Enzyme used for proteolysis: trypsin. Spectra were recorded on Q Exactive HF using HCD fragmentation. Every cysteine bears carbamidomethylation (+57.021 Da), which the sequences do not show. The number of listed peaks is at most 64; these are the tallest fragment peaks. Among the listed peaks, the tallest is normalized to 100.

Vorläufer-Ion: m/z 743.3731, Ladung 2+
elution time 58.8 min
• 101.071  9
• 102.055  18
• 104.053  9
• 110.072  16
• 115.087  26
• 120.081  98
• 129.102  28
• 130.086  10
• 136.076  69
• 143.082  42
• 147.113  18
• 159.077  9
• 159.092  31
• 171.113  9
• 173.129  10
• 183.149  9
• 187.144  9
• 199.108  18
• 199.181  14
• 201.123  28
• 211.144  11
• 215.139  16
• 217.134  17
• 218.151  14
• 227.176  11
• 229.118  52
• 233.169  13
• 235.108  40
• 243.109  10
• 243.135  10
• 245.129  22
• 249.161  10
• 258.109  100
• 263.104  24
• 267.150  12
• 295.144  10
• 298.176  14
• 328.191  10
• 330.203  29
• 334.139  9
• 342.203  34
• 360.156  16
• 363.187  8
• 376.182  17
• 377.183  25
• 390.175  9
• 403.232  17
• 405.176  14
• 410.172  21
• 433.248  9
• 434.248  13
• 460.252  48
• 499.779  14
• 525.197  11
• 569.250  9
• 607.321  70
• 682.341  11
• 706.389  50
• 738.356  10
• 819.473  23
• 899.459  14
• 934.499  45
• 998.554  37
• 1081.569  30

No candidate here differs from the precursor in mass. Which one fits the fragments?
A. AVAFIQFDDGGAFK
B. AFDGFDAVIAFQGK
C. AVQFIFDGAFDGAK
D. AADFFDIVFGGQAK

The answer is D.

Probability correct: 99%
Identified fragments: 147.11 y1, 218.15 y2, 403.23 y4, 460.25 y5, 607.32 y6, 706.39 y7, 819.47 y8, 934.50 y9, 1081.57 y10, 143.08 b2, 258.11 b3, 405.18 b4, 129.10 y1-H2O, 130.09 y1-NH3, 201.12 y2-NH3, 115.09 a2, 377.18 a4, 229.12 int DI, 235.11 int DF-CO, 243.11 int GGQ, 263.10 int DF, 267.15 int FF-CO, 295.14 int FF, 334.14 int ADF, 390.18 int FGGQ, 410.17 int DFF, 525.20 int DFFD, 101.07 immonium Q, 120.08 immonium F